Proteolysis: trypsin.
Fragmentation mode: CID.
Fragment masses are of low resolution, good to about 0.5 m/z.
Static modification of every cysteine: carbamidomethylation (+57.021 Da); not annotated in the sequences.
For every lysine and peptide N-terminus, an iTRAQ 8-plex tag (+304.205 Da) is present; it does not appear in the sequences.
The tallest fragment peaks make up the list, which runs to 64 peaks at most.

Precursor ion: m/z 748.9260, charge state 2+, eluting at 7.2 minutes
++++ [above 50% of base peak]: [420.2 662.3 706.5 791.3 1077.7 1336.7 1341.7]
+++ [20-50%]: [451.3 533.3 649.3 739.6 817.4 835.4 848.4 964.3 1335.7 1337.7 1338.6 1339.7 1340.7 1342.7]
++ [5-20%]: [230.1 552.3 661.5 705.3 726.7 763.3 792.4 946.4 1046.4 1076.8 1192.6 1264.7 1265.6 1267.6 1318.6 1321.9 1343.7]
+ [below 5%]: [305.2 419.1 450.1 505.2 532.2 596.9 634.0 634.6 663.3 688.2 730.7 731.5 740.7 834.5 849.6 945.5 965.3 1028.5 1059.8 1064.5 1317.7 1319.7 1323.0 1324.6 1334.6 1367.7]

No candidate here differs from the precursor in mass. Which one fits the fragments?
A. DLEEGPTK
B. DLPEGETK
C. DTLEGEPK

A: DLEEGPTK.

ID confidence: near certain
Peak identities: y(1) = 451.3 | y(2) = 552.3 | y(3) = 649.3 | y(4) = 706.5 | y(5) = 835.4 | y(6) = 964.3 | y(7) = 1077.7 | b(1) = 420.2 | b(2) = 533.3 | b(3) = 662.3 | b(4) = 791.3 | b(5) = 848.4 | b(6) = 945.5 | b(7) = 1046.4 | y(5)-H2O = 817.4 | y(6)-H2O = 946.4 | b(7)-H2O = 1028.5 | a(2) = 505.2 | precursor-H2O++ = 739.6 | b(3) isotope = 663.3 | b(4) isotope = 792.4 | b(5) isotope = 849.6 | y(6) isotope = 965.3